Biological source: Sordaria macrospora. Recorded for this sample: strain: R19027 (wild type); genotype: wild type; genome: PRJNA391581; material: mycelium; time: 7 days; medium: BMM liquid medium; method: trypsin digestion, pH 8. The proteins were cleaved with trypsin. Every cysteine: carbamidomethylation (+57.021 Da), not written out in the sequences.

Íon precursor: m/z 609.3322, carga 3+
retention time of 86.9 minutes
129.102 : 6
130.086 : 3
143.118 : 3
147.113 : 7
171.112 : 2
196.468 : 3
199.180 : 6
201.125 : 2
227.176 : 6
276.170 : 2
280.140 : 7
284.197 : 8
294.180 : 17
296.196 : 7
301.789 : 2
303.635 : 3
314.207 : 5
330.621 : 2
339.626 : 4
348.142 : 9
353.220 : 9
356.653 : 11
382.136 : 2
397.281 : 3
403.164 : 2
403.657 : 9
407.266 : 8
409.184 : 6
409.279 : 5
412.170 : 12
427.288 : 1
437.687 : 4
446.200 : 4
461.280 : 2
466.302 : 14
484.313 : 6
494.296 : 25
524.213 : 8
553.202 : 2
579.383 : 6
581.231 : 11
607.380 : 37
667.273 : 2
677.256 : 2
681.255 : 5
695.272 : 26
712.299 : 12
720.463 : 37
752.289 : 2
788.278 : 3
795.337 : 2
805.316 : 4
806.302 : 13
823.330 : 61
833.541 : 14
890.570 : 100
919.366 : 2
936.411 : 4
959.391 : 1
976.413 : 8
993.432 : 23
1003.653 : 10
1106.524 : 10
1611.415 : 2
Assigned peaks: 147.113 -> y1, 294.180 -> y2, 407.266 -> y3, 494.296 -> y4, 607.380 -> y5, 720.463 -> y6, 833.541 -> y7, 890.570 -> y8, 1003.653 -> y9, 280.140 -> b3, 409.184 -> b4, 524.213 -> b5, 581.231 -> b6, 695.272 -> b7, 348.142 -> b7(2+), 823.330 -> b8, 412.170 -> b8(2+), 936.411 -> b9, 993.432 -> b10, 1106.524 -> b11, 129.102 -> y1-H2O, 130.086 -> y1-NH3, 276.170 -> y2-H2O, 677.256 -> b7-H2O, 339.626 -> b7-NH3(2+), 805.316 -> b8-H2O, 806.302 -> b8-NH3, 403.164 -> b8-H2O(2+), 403.657 -> b8-NH3(2+), 976.413 -> b10-NH3, 795.337 -> a8, 143.118 -> LG-CO internal, 171.112 -> LG internal, 199.180 -> LI-CO internal, 201.125 -> LS internal, 227.176 -> LI internal, 284.197 -> LGL internal, 296.196 -> ILS-H2O internal, 314.207 -> ILS internal, 382.136 -> HED internal, 397.281 -> LGLI internal, 427.288 -> LILS internal
Potential peptides:
1) AAHEDGNQLGLILSIFK, probability 0.99
Modifications: none
Chemical formula: C82H132N22O25
Theoretical neutral mass: 1824.9734 Da
Matched intensity: 84%
Neutral mass: 1824.975 Da
Stretches of unproven order: A1-H3